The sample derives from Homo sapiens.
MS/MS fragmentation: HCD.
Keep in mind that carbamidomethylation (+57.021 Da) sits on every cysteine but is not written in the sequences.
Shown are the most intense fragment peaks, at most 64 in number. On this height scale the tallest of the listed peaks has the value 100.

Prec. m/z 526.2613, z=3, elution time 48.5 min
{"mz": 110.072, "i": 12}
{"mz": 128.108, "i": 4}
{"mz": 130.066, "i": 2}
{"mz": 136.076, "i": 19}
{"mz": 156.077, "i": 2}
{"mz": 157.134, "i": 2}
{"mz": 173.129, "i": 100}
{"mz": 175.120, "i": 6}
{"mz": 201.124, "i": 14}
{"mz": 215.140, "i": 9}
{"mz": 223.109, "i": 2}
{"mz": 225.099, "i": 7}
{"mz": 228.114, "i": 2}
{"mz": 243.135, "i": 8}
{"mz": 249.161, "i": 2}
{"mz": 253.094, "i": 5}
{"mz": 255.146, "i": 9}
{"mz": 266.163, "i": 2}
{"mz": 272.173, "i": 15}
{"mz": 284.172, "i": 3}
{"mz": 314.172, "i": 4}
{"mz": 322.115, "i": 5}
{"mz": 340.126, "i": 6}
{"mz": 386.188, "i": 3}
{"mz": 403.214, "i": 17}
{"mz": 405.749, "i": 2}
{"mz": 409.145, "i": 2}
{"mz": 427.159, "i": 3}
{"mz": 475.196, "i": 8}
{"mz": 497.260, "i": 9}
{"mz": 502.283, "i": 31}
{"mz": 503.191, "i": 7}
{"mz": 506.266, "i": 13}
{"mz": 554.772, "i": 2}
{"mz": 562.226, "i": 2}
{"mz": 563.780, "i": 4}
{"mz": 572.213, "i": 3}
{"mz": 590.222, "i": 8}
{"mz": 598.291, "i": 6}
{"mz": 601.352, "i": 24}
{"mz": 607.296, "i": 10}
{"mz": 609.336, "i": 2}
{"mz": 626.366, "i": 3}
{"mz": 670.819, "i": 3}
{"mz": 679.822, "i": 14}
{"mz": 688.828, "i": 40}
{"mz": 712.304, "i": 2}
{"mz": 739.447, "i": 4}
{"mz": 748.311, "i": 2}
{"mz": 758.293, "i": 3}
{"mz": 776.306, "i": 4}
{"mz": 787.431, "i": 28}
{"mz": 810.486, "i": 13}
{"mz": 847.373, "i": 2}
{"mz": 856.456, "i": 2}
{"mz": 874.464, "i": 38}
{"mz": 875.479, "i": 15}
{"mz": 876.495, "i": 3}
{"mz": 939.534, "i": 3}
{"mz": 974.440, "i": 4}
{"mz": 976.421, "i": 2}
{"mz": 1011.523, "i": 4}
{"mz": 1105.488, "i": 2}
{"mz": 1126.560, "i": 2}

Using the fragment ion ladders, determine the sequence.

The precursor has m/z 526.2613 and charge 3+, which gives a neutral mass of 1575.762 Da.

y ions: C-terminus first, starting mass water plus a proton (19.018):
y1 175.120: +156.102 = R
y2 272.173: +97.053 = P
y3 403.214: +131.041 = M
y4 502.283: +99.069 = V
y5 601.352: +99.069 = V
y6 787.431: +186.079 = W
y7 874.464: +87.033 = S
y8 1011.523: +137.059 = H
y9 1126.560: +115.037 = D
MH+ minus the last y ion: 450.21 = residues not identified by this step

Take a proton (1.007) as the start and read the b series from the N-terminus:
b2 201.124: +200.117 = a gap that fits L/I + S, or T + V (order open)
b 976.421: +775.297 = residues not identified by this step

Across the two ladders, b 201.124 to the complement of y 1126.560: 250.09 = a gap that fits S + Y (order open)

Putting the steps together: <gap 200.117><gap 250.09>DHSWVVMPR. This is not a full sequence.

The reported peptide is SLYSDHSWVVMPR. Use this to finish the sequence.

200.117: SL, 200.116 by calculation
250.09: YS, 250.095 by calculation
Calculated mass 1575.750 Da; observed 1575.762 Da.

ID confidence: 99%
Ions assigned: {"imm(H)": 110.072, "imm(Y)": 136.076, "a2": 173.129, "y1": 175.120, "b2": 201.124, "int(HS)": 225.099, "int(DH)": 253.094, "y2-NH3": 255.146, "y2": 272.173, "int(SDH-H2O)": 322.115, "int(SDH)": 340.126, "y3-NH3": 386.188, "y3": 403.214, "int(SDHS)": 427.159, "y8-H2O++": 497.260, "y4": 502.283, "int(YSDH)": 503.191, "y8++": 506.266, "y9-H2O++": 554.772, "y9++": 563.780, "y10-H2O++": 598.291, "y5": 601.352, "y10++": 607.296, "y11-H2O++": 679.822, "y11++": 688.828, "y6": 787.431, "y7-H2O": 856.456, "y7": 874.464, "b8": 976.421, "y8": 1011.523, "y9": 1126.560}